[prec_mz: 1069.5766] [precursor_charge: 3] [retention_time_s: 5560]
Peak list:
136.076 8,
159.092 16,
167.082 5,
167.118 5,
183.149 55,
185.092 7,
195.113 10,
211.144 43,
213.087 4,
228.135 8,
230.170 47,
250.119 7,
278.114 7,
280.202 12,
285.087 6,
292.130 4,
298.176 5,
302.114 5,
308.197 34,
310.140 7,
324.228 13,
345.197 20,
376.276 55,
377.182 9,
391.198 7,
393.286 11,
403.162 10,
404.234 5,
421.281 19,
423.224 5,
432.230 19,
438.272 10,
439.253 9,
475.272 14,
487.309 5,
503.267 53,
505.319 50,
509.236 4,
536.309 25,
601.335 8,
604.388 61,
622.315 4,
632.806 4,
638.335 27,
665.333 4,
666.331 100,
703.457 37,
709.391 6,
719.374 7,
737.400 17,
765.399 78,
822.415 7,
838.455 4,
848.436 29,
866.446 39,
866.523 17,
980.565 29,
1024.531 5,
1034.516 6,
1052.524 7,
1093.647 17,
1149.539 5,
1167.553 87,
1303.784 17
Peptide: [TMT6plex]-DSAYVTWDPPIIDGGSPIINYVVEK[TMT6plex]
Confidence: near certain
Elemental formula: C143[13C]8H230N30[15N]2O44
Calculated monoisotopic mass: 3205.6953 Da
Cleavages seen: 16 of 24
Species: Mus musculus
Assigned peaks: y(1) at 376.276, y(2) at 505.319, y(3) at 604.388, y(4) at 703.457, y(5) at 866.523, y(6) at 980.565, y(7) at 1093.647, y(9) at 1303.784, b(1) at 345.197, b(2) at 432.230, b(3) at 503.267, b(4) at 666.331, b(5) at 765.399, b(6) at 866.446, b(7) at 1052.524, b(8) at 1167.553, y(2)-H2O at 487.309, b(6)-H2O at 848.436, b(7)-H2O at 1034.516, b(8)-H2O at 1149.539, a(2) at 404.234, a(3) at 475.272, a(4) at 638.335, a(5) at 737.400, a(6) at 838.455, a(7) at 1024.531, SP-H2O internal at 167.082, PP-CO internal at 167.118, PI-CO internal at 183.149, SP internal at 185.092, PP internal at 195.113, PI internal at 211.144, DP internal at 213.087, IN internal at 228.135, NY-CO internal at 250.119, NY internal at 278.114, SPI internal at 298.176, WD internal at 302.114, PPI internal at 308.197, DPP internal at 310.140, PII internal at 324.228, NYV internal at 377.182, INY internal at 391.198, TWD internal at 403.162, PPII internal at 421.281, DPPI internal at 423.224, PIIN internal at 438.272, PIID internal at 439.253, PPIID internal at 536.309, PIINY internal at 601.335, immonium Y at 136.076, immonium W at 159.092, tag ion at 230.170

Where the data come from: In terms of species, the sample is from Mus musculus. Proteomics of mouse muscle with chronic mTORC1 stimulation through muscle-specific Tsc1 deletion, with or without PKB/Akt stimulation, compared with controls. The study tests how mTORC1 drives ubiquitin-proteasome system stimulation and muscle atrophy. Sample details: material: skeletal muscle. Enzyme used for proteolysis: trypsin. The instrument in this experiment was Q Exactive HF.